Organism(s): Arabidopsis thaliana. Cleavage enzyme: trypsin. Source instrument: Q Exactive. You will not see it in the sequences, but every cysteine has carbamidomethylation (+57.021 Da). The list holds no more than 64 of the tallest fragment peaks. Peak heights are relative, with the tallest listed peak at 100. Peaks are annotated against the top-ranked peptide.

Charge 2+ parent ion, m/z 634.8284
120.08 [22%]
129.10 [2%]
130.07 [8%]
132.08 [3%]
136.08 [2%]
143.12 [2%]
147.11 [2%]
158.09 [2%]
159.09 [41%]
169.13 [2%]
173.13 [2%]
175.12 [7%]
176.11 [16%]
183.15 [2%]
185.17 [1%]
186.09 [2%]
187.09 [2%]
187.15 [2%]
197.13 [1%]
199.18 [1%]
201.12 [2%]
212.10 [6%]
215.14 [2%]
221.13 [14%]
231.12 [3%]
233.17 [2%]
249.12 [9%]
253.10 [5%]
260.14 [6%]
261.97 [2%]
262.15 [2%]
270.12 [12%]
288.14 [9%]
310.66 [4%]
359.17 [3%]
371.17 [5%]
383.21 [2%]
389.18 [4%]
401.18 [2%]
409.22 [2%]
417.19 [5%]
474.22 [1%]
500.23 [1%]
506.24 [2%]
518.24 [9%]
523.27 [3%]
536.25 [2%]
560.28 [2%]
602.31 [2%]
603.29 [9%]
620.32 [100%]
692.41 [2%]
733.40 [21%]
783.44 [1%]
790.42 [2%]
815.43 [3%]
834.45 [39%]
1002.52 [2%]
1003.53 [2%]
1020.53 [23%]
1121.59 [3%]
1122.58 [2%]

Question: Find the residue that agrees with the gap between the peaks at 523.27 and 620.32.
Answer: The step is 97.05; proline (P) has residue mass 97.05 and matches it.

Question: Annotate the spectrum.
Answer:
175.12  y1
262.15  y2
409.22  y3
523.27  y4
620.32  y5
310.66  y5^2+
733.40  y6
834.45  y7
1020.53  y8
1121.59  y9
249.12  b2
536.25  b4
158.09  y1-17
506.24  y4-17
602.31  y5-18
603.29  y5-17
1002.52  y8-18
231.12  b2-18
417.19  b3-18
518.24  b4-18
221.13  a2
187.15  int(TI-28)
197.13  int(TI-18)
212.10  int(PN)
215.14  int(TI)
260.14  int(TW-28)
270.12  int(TW-18)
288.14  int(TW)
359.17  int(PNF)
371.17  int(TWT-18)
389.18  int(TWT)
120.08  imm F
159.09  imm W

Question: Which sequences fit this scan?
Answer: FTWTIPNFSR 0.99